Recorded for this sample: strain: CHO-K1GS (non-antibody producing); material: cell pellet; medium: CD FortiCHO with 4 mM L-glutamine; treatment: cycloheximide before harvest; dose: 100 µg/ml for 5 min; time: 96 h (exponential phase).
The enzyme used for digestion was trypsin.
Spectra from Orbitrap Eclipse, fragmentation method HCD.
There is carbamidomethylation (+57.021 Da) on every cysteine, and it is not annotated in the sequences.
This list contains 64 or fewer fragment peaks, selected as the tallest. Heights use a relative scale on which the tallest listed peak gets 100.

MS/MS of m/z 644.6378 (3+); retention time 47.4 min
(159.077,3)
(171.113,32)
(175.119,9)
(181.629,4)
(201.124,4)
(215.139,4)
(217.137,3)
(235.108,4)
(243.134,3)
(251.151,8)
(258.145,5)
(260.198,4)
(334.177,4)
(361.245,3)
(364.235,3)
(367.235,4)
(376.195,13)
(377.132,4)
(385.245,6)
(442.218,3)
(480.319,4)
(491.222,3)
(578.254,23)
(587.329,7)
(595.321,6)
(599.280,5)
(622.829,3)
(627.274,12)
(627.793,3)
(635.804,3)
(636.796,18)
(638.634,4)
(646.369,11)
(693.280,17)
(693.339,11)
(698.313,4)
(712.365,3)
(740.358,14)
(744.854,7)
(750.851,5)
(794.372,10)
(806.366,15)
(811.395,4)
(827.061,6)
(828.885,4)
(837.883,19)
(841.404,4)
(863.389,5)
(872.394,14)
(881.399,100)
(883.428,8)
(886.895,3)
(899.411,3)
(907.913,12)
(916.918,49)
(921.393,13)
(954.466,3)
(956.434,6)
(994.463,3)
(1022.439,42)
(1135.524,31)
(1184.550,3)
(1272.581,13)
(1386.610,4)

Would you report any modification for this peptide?
No, none to report.

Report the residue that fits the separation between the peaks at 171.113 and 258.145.
For a gap of 87.032, the match is serine (S), with residue mass 87.032.

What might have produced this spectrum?
#1 VASSSDLHLTDIDSDSNR (firm, 99%)

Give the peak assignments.
175.119 is y1, 376.195 is y3, 491.222 is y4, 578.254 is y5, 693.280 is y6, 806.366 is y7, 921.393 is y8, 1022.439 is y9, 1135.524 is y10, 1272.581 is y11, 636.796 is y11++, 693.339 is y12++, 750.851 is y13++, 794.372 is y14++, 837.883 is y15++, 881.399 is y16++, 916.918 is y17++, 171.113 is b2, 258.145 is b3, 627.793 is y11-H2O++, 828.885 is y15-H2O++, 872.394 is y16-H2O++, 907.913 is y17-H2O++, 638.634 is precursor-H2O+++, 159.077 is internal AS, 215.139 is internal LT, 251.151 is internal LH, 364.235 is internal LHL, 377.132 is internal SSSD

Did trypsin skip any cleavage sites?
No site was missed.

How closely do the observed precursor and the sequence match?
Using the theoretical m/z of 644.6362, one obtains an error of +2.5 ppm.

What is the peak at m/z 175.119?
Peak at m/z 175.119, assigned y1: the last residue (R), charge 1+.